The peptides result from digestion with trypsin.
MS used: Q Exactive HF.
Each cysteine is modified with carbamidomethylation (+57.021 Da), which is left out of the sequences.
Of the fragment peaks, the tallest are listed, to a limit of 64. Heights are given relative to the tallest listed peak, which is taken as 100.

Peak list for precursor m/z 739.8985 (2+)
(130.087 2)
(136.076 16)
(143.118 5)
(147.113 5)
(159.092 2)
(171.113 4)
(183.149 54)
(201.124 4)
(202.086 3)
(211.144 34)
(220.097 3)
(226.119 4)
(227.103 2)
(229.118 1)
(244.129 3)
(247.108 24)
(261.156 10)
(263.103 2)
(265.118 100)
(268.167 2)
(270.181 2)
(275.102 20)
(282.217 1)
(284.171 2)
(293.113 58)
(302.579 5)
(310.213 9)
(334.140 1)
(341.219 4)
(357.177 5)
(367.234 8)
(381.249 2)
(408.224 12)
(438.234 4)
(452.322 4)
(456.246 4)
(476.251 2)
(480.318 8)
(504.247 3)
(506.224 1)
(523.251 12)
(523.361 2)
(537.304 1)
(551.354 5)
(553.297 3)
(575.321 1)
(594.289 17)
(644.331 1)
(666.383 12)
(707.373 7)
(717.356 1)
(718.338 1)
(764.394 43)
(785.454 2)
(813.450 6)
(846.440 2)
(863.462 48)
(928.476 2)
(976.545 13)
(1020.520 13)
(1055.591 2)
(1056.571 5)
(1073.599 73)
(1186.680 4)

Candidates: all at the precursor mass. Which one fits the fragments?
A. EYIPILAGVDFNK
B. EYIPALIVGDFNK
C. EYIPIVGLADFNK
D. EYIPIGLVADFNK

Select C (EYIPIVGLADFNK).

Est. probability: 99%
Ion assignments: 130.087 (y1-17); 136.076 (imm. Y); 143.118 (GL-28 internal); 147.113 (y1); 171.113 (GL internal); 183.149 (IP-28 internal); 211.144 (IP internal); 244.129 (y2-17); 261.156 (y2); 263.103 (DF internal); 265.118 (a2); 270.181 (IVG internal); 275.102 (b2-18); 293.113 (b2); 310.213 (PIV internal); 334.140 (ADF internal); 341.219 (VGLA internal); 357.177 (GLAD internal); 367.234 (PIVG internal); 408.224 (y3); 480.318 (PIVGL internal); 506.224 (y4-17); 523.251 (y4); 537.304 (y10^2); 551.354 (PIVGLA internal); 594.289 (y5); 707.373 (y6); 764.394 (y7); 846.440 (y8-17); 863.462 (y8); 976.545 (y9); 1055.591 (y10-18); 1056.571 (y10-17); 1073.599 (y10); 1186.680 (y11)